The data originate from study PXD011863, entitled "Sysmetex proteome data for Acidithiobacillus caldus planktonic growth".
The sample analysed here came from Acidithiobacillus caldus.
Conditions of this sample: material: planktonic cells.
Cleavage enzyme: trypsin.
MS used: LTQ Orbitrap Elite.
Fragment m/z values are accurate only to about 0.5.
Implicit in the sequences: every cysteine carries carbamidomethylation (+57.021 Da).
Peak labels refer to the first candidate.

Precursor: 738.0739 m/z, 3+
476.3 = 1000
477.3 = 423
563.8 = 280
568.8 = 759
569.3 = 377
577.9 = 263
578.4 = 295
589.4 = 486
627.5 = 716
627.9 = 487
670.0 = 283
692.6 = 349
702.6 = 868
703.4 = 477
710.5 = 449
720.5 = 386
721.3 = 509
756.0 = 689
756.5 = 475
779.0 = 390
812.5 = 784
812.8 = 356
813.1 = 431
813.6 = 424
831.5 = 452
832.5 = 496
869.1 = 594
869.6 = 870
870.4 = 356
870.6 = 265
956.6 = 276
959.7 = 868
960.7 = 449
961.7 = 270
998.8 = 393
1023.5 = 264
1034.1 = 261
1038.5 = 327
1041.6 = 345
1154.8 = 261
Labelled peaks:
* 476.3 = y4
* 589.4 = y5 +I
* 702.6 = y6 +I
* 831.5 = y7 +E
* 959.7 = y8 +Q
* 577.9 = b13(2+)
* 627.5 = b14(2+) +V
* 756.0 = b16(2+) +QE
* 812.5 = b17(2+) +I
* 869.1 = b18(2+) +I
* 1023.5 = b12-H2O
* 1154.8 = b13 or y10-NH3
* 477.3 = y4 iso1
* 703.4 = y6 iso1
* 960.7 = y8 iso1
Peptide candidates:
1. IGISAGASAPESLVQEIIDTLK 0.90
Elemental formula: C97H166N24O34
Calculated mass: 2211.1998 Da
Precursor mass error: +0.0 ppm
Explained intensity: 46%
Backbone bonds with an ion: 6 of 21
From protein: 4-hydroxy-3-methylbut-2-enyl diphosphate reductase (ispH, A0A1E7YIW7)
Protein positions: 260-281